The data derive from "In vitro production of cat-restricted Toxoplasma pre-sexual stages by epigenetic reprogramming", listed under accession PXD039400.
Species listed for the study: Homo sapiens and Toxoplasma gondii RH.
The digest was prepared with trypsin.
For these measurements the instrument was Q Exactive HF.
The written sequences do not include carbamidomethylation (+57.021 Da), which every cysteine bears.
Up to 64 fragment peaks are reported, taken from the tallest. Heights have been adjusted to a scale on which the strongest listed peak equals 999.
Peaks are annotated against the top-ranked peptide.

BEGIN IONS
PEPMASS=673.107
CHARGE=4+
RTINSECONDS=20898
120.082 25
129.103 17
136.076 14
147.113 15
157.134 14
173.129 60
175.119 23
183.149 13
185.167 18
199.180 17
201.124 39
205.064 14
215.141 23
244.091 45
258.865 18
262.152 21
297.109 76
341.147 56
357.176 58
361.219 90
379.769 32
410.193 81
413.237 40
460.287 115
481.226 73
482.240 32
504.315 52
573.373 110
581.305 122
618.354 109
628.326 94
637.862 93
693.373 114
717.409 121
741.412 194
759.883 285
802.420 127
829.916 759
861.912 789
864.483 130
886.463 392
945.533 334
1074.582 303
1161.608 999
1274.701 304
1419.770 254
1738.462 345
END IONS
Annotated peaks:
175.119,y1+
262.152,y2+
361.219,y3+
460.287,y4+
573.373,y5+
945.533,y8+
1074.582,y9+
1161.608,y10+
581.305,y10++
1274.701,y11+
637.862,y11++
759.883,y13++
861.912,y15++
201.124,b2+
741.412,b7+
693.373,y12-H2O++
829.916,y15-CH4SO++
173.129,a2+
205.064,int GM[+15.9949]
244.091,int QD
357.176,int LQD
413.237,int DIIA
Top candidate: SLQDIIAILGM[+15.9949]DELSEEDKLVVSR (prob. 98%)
Modifications: oxidation on M11 | Monoisotopic mass: 2688.3892 Da | Backbone bonds with an ion: 13 of 23 | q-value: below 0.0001 | Organism: Toxoplasma gondii | Residues whose order the peaks leave open: S1-L2, Q3-A7, G10-M11, D12-E13, E17-K19